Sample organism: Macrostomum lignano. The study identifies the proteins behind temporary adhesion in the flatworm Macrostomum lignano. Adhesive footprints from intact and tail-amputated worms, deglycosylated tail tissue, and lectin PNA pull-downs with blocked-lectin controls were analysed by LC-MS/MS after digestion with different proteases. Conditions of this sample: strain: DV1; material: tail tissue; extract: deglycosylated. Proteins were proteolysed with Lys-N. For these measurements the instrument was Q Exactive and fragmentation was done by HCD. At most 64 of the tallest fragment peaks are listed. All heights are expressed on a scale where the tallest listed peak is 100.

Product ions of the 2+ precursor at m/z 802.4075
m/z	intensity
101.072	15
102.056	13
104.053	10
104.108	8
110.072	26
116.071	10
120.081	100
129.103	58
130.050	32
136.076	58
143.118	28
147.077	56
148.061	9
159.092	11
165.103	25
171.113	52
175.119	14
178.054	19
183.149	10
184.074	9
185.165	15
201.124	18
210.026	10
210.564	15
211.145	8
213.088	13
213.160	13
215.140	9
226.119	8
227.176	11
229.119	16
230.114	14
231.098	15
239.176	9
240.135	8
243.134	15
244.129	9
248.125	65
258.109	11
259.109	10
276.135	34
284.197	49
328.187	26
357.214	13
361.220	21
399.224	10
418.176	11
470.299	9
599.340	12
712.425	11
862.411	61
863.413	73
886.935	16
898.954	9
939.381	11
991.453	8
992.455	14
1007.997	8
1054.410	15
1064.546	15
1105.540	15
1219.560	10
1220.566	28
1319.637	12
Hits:
1. KDLLELAQEQGMTQ - 99%
Modifications: none | Mass error: +5.1 ppm | Intensity explained: 22% | Bonds covered: 7 of 13 | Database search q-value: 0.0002 | Measured neutral mass: 1602.800 Da
Assignments: imm Q 101.072; imm E 102.056; imm M 104.053; y1-NH3 130.050; y1 147.077; b2-H2O 226.119; y2-H2O 230.114; y2-NH3 231.098; b2 244.129; y2 248.125; b3 357.214; y4-H2O 418.176; b4 470.299; b5 599.340; b6 712.425